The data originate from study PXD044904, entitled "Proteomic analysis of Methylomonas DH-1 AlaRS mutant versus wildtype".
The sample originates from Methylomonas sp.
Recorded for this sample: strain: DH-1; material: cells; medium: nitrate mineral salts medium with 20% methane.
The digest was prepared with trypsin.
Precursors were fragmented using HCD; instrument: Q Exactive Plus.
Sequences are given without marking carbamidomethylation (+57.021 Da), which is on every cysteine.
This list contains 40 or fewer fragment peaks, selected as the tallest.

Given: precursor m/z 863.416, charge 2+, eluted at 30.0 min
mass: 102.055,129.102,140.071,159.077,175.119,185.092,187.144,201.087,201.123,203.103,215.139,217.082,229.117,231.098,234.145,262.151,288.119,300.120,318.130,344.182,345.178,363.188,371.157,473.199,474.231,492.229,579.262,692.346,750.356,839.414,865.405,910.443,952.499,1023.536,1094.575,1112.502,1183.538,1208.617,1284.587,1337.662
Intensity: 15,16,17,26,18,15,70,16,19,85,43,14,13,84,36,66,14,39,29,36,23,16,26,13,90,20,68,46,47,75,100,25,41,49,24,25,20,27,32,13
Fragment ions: 102.06: imm(E), 129.10: y1-H2O, 159.08: internal SA, 201.09: internal AE, 201.12: internal LS, 203.10: a2, 217.08: internal ES, 231.10: b2, 234.15: y2, 288.12: internal ESA, 300.12: b3-H2O, 318.13: b3, 345.18: y3-H2O, 363.19: y3, 371.16: b4-H2O, 492.23: y4, 579.26: y5, 692.35: y6, 839.41: y7, 952.50: y8, 1023.54: y9, 1094.58: y10, 1208.62: y11, 1337.66: y12
Proposed sequence: TESAENAALFLSEESK
Confidence: 99%
Next best: n/a
Modifications: none
Chemical formula: C73H116N18O30
Monoisotopic mass: 1724.8105 Da
Explained intensity: 57%
Bonds covered: 13 of 15
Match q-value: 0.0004
Neutral mass: 1724.817 Da